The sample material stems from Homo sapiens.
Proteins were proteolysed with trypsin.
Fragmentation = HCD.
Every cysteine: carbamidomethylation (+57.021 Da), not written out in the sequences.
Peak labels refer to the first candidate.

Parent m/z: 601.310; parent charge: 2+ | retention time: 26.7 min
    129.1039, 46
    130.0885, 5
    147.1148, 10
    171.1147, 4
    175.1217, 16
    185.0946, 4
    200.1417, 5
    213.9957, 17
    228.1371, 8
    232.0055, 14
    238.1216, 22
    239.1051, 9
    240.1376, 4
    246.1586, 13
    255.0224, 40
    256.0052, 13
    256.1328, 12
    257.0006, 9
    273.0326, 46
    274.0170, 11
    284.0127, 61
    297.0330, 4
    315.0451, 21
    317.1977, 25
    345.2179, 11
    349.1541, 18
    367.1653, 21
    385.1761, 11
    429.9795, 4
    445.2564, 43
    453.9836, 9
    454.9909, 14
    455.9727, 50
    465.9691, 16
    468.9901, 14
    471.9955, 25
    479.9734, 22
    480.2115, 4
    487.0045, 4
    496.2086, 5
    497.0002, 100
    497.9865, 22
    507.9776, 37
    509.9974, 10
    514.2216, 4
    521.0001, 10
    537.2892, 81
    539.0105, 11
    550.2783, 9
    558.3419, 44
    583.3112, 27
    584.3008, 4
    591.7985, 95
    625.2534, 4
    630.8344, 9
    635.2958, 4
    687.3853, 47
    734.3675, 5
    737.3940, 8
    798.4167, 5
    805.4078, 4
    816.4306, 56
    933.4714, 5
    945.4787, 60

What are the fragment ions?
y1 175.1217, b2-NH3 240.1376, y2 246.1586, y3 317.1977, y4 445.2564, y9++ 537.2892, y5 558.3419, y6 687.3853, y7-H2O 798.4167, y7 816.4306, y8 945.4787

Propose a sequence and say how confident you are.
- QKEEELQAAR, probability 90%

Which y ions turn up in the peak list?
y1, y2, y3, y4, y5, y6, y7, y8 and y9.

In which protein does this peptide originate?
Coiled-coil domain-containing protein 40 (CCDC40, Q4G0X9), residues 361 to 370.

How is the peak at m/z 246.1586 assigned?
mz=246.1586; ion=y2; description=the last 2 residues (AR), charge 1+